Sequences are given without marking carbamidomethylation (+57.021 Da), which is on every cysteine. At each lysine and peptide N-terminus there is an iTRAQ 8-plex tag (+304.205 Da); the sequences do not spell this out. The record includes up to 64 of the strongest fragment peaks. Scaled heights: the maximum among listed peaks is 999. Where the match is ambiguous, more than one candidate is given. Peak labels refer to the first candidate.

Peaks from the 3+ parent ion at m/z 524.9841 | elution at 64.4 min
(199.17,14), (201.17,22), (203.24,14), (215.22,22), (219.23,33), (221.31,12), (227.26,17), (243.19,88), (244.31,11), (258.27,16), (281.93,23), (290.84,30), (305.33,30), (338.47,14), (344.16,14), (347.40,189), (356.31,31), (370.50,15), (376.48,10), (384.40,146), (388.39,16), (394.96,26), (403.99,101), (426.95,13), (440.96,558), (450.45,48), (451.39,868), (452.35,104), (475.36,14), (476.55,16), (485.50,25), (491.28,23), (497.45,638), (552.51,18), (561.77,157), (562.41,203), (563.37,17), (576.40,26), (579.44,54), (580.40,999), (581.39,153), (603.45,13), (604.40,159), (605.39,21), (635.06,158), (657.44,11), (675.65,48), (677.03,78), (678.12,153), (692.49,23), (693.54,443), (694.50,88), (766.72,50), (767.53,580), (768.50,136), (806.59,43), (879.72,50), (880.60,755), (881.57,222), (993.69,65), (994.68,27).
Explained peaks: [(451.39, "y1"), (580.40, "y2"), (290.84, "y2(2+)"), (693.54, "y3"), (347.40, "y3(2+)"), (806.59, "y4"), (403.99, "y4(2+)"), (485.50, "y5(2+)"), (491.28, "b2"), (604.40, "b3"), (767.53, "b4"), (384.40, "b4(2+)"), (880.60, "b5"), (440.96, "b5(2+)"), (993.69, "b6"), (497.45, "b6(2+)"), (561.77, "b7(2+)"), (394.96, "y4-H2O(2+)"), (576.40, "a3"), (452.35, "y1 isotope"), (581.39, "y2 isotope"), (605.39, "b3 isotope"), (694.50, "y3 isotope"), (768.50, "b4 isotope"), (881.57, "b5 isotope"), (994.68, "b6 isotope")]
Proposed sequence: ADLYILEK
ID confidence: near certain, 99%
Other possibilities: nothing close
Mods: only the fixed ones; Formula: C59[13C]14H121N15[15N]2O20; Monoisotopic mass: 1571.9384 Da; Precursor error: -5.0 ppm; Matched intensity: 83%; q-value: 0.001; Order not fixed by the main ion series: A1-D2

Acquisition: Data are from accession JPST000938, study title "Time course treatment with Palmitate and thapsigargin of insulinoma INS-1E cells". Species of origin: Rattus rattus. The sample: material: INS-1E insulinoma cells; strain: INS-1E. Cleaved with trypsin. The instrument was LTQ Orbitrap Velos, and the fragmentation method was CID. The fragment scans are low resolution (about ±0.5 m/z).